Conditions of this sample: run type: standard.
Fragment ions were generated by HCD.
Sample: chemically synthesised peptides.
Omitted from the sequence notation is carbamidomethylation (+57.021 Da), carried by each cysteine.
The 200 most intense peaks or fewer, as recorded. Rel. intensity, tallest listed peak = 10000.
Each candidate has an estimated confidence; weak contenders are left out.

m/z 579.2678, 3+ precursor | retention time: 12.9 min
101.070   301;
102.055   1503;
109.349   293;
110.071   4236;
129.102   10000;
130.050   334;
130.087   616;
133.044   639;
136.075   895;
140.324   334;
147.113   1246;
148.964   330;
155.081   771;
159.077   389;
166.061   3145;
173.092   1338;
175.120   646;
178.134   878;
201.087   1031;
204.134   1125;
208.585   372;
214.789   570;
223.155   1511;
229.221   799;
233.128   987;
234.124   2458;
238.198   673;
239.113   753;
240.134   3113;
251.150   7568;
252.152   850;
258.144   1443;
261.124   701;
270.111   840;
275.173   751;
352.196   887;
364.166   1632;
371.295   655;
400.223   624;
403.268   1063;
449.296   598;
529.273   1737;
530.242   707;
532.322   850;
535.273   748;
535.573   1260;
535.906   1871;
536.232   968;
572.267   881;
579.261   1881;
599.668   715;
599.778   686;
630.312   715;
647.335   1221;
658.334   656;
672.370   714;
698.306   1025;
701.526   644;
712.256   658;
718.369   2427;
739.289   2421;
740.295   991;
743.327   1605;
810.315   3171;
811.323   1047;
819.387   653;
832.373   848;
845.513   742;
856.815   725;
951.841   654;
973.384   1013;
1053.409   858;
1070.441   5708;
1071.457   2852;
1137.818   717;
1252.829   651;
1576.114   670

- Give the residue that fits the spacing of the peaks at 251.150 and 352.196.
  Taking the difference yields 101.046, in agreement with threonine (T), residue mass 101.048.

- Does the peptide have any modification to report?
  No, nothing to report.

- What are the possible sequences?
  {"LHTGEKPYACSQCGK": 0.99}

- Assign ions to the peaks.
  Q immonium 101.070; E immonium 102.055; H immonium 110.071; y1-18 129.102; y1-17 130.087; C(cam) immonium 133.044; Y immonium 136.075; y1 147.113; y2 204.134; a2 223.155; b2 251.150; b2 M+1 252.152; b3 352.196; y3 364.166; y10^2 599.778; y6 739.289; y6 M+1 740.295; y13^2 743.327; y7 810.315; y7 M+1 811.323; y8 973.384; y9-17 1053.409; y9 1070.441

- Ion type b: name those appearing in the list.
  b2 and b3.

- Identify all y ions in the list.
  y1, y2, y3, y6, y7, y8, y9, y10 and y13.

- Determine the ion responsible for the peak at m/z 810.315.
  The signal at m/z 810.315 is annotated y7: the last 7 residues (ACSQCGK), charge 1+.

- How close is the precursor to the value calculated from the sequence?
  The deviation from the calculated m/z of 579.2679 is -0.1 ppm.